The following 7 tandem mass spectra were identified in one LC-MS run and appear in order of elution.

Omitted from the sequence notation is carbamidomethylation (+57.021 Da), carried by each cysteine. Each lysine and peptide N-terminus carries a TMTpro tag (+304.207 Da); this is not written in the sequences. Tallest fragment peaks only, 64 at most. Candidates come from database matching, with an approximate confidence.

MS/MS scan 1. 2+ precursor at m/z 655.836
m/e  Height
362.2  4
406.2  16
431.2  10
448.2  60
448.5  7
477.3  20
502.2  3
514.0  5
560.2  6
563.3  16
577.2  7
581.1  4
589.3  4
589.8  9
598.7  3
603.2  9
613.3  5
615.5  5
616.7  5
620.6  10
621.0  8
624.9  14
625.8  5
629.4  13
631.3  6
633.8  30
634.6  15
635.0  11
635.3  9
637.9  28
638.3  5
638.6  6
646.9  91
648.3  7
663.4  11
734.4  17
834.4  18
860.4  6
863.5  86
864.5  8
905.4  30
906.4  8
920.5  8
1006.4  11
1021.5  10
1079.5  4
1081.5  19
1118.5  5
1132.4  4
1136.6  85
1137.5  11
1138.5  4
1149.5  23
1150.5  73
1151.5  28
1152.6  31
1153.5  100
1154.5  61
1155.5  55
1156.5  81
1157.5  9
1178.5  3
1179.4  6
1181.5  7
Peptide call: TAWAEGTDR
Probability: 99%
Molecular formula: C50[13C]7H88N14[15N]2O19; Bonds covered: 8 of 8; Order not fixed by the main ion series: none
Fragment matches:
| m/z | ion |
|---|---|
| 646.9 | precursor-H2O++ |
| 863.5 | b5 |
| 1136.6 | b8 |
| 448.2 | y4 |
| 905.4 | y8 |
| 477.3 | b2 |
| 834.4 | y7 |
| 734.4 | b4 |
| 406.2 | b1 |
| 663.4 | b3 |
| 1137.5 | b8 iso1 |
| 1021.5 | b7 |
| 431.2 | y4-NH3 |
| 635.3 | a3 |
| 920.5 | b6 |
| 864.5 | b5 iso1 |
| 906.4 | y8 iso1 |
| 577.2 | y5 |
| 648.3 | y6 |
| 560.2 | y5-NH3 |
| 631.3 | y6-NH3 |
| 1118.5 | b8-H2O |

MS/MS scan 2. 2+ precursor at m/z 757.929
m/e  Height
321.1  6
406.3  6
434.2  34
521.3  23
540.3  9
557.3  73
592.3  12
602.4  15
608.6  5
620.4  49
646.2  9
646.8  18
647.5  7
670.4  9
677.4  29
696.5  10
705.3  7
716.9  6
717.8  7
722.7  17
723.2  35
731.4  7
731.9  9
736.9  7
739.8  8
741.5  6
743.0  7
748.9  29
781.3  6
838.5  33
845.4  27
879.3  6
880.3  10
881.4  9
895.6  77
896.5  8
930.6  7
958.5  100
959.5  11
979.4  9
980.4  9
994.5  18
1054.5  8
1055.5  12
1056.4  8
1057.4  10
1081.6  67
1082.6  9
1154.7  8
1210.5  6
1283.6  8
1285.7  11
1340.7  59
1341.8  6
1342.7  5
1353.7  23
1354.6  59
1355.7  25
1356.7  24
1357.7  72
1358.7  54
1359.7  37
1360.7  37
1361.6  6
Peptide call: ESVGPAIPAVDR
Probability: 99%
Molecular formula: C60[13C]7H112N16[15N]2O21; Bonds covered: 9 of 11; Order not fixed by the main ion series: A9-D11
Fragment matches:
| m/z | ion |
|---|---|
| 958.5 | b7 |
| 895.6 | y9 |
| 557.3 | y5 |
| 1081.6 | y11 |
| 1340.7 | b11 |
| 620.4 | b3 |
| 434.2 | b1 |
| 838.5 | y8 |
| 677.4 | b4 |
| 748.9 | precursor-H2O++ |
| 845.4 | b6 |
| 521.3 | b2 |
| 994.5 | y10 |
| 602.4 | b3-H2O |
| 592.3 | a3 |
| 1055.5 | b8 |
| 959.5 | b7 iso1 |
| 540.3 | y5-NH3 |
| 1082.6 | y11 iso1 |
| 670.4 | y6 |
| 1056.4 | b8 iso1 |
| 896.5 | y9 iso1 |
| 406.3 | a1 |
| 741.5 | y7 |
| 1341.8 | b11 iso1 |

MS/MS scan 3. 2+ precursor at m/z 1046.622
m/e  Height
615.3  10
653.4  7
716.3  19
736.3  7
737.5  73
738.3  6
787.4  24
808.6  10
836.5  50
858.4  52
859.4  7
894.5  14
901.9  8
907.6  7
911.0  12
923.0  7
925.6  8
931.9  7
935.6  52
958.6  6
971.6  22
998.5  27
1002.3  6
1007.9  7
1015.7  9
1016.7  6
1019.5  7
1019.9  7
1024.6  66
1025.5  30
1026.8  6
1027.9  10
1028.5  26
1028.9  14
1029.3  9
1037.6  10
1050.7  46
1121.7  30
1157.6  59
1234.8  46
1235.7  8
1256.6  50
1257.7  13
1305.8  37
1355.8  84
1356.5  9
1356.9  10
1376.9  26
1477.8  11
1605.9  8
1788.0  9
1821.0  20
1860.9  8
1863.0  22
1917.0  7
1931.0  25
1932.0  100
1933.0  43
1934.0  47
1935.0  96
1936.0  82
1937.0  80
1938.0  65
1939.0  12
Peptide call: KVVDAIAATQTNPR
Probability: 99%
Molecular formula: C79[13C]14H160N22[15N]4O27; Bonds covered: 11 of 13; Order not fixed by the main ion series: T11-N12, P13-R14
Fragment matches:
| m/z | ion |
|---|---|
| 1355.8 | y13 |
| 737.5 | b1 |
| 1157.6 | y11 |
| 935.6 | b3 |
| 858.4 | y8 |
| 836.5 | b2 |
| 1256.6 | y12 |
| 1050.7 | b4 |
| 1234.8 | b6 |
| 1305.8 | b7 |
| 1121.7 | b5 |
| 1376.9 | b8 |
| 787.4 | y7 |
| 971.6 | y9 |
| 1821.0 | b12 |
| 716.3 | y6 |
| 1257.7 | y12 iso1 |
| 911.0 | b12++ |
| 1477.8 | b9 |
| 808.6 | a2 |
| 615.3 | y5 |
| 1037.6 | precursor-H2O++ |
| 1235.7 | b6 iso1 |
| 1605.9 | b10 |
| 653.4 | b7++ |
| 907.6 | a3 |
| 859.4 | y8 iso1 |

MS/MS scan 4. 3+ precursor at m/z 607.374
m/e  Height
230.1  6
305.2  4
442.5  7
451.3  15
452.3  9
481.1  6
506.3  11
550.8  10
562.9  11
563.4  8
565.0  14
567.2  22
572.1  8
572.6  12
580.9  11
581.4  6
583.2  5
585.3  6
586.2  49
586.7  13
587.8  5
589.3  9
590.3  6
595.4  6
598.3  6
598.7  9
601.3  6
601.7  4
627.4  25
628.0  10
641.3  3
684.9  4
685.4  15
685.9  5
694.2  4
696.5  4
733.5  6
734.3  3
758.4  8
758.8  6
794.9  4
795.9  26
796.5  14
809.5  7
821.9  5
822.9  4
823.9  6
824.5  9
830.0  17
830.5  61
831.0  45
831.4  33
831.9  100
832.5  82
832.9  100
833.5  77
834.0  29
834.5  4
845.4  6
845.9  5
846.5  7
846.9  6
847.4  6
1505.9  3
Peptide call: FDELQKK
Probability: 90%
Molecular formula: C65[13C]21H141N13[15N]6O22; Bonds covered: 6 of 6; Order not fixed by the main ion series: none
Fragment matches:
| m/z | ion |
|---|---|
| 627.4 | y5++ |
| 567.2 | b2 |
| 451.3 | y1 |
| 562.9 | y4++ |
| 506.3 | y3++ |
| 442.5 | y2++ |
| 809.5 | b4 |
| 684.9 | y6++ |
| 601.7 | precursor-H2O+++ |
| 696.5 | b3 |

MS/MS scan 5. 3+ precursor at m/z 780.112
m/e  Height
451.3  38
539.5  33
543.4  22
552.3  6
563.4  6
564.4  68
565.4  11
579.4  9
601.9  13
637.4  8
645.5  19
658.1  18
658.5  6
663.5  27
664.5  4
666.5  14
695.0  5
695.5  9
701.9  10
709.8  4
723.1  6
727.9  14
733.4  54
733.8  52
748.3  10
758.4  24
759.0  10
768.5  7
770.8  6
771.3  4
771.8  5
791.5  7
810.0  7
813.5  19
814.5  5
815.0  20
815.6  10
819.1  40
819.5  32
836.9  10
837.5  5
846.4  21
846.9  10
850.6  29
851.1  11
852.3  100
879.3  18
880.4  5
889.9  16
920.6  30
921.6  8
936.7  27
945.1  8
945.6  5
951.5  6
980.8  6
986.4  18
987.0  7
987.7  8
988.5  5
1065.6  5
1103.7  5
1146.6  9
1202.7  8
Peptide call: NIAQVTTAVANGDLSQK
Probability: 90%
Molecular formula: C88[13C]14H174N24[15N]4O33; Bonds covered: 8 of 16; Order not fixed by the main ion series: N1-A8, D13-L14
Fragment matches:
| m/z | ion |
|---|---|
| 451.3 | y1 |
| 543.4 | b8-H2O++ |
| 813.5 | b5-NH3 |
| 666.5 | y3 |
| 601.9 | b9++ |
| 836.9 | b14++ |
| 579.4 | y2 |
| 695.5 | y11-H2O++ |
| 637.4 | b10++ |
| 1202.7 | b9 |
| 552.3 | b8++ |
| 951.5 | y6 |
| 723.1 | b12++ |
| 1103.7 | b8 |
| 1065.6 | y7 |
| 814.5 | b5-NH3 iso1 |

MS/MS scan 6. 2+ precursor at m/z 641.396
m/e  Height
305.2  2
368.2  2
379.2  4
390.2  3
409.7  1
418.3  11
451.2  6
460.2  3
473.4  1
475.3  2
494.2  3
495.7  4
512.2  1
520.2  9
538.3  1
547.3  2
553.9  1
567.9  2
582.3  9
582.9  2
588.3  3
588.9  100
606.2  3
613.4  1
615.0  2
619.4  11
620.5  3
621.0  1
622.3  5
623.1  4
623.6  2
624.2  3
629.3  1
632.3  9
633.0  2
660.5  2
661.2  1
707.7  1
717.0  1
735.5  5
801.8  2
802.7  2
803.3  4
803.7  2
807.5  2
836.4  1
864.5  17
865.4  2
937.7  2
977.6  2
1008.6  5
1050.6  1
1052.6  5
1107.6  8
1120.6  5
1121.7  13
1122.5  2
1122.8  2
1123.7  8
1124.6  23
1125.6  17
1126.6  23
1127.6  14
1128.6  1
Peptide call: LGFITTAVR
Probability: 90%
Molecular formula: C53[13C]7H101N13[15N]2O15; Bonds covered: 7 of 8; Order not fixed by the main ion series: none
Fragment matches:
| m/z | ion |
|---|---|
| 864.5 | y8 |
| 418.3 | b1 |
| 632.3 | precursor-H2O++ |
| 1107.6 | b8 |
| 622.3 | b3 |
| 1008.6 | b7 |
| 735.5 | b4 |
| 390.2 | a1 |
| 937.7 | b6 |
| 660.5 | y6 |
| 807.5 | y7 |
| 475.3 | b2 |
| 547.3 | y5 |
| 865.4 | y8 iso1 |

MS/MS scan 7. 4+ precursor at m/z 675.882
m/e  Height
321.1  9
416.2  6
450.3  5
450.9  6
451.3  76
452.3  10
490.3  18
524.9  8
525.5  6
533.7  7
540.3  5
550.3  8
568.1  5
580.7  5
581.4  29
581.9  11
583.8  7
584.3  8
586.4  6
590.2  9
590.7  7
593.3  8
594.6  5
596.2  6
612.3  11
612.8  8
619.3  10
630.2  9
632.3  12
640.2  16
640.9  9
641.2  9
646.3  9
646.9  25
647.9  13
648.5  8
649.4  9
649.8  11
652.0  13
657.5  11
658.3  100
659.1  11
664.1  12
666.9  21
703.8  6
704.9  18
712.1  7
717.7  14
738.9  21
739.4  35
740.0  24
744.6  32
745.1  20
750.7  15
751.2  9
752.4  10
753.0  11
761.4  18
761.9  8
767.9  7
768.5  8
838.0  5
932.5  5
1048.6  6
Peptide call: ELFGEVSLLNAGGTVAGSGSVK
Probability: 90%
Molecular formula: C107[13C]14H200N26[15N]4O38; Bonds covered: 6 of 21; Order not fixed by the main ion series: E1-L8, N10-A11, G13-S20
Fragment matches:
| m/z | ion |
|---|---|
| 451.3 | y1 |
| 739.4 | b11++ |
| 761.4 | y14++ |
| 704.9 | y13++ |
| 612.3 | y11++ |
| 452.3 | y1 iso1 |
| 619.3 | y3-H2O |
| 550.3 | y2 |
| 767.9 | b12++ |
| 1048.6 | b7-H2O |
| 838.0 | b14-H2O++ |

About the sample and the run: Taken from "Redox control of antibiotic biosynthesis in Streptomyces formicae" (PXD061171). The sample comes from Streptomyces formicae. The sample: material: whole-cell biomass; medium: SFM agar; time: 5 days growth. Protein cleavage by trypsin. Data were collected with CID fragmentation on Orbitrap Eclipse. Fragment tolerance: 0.5 m/z.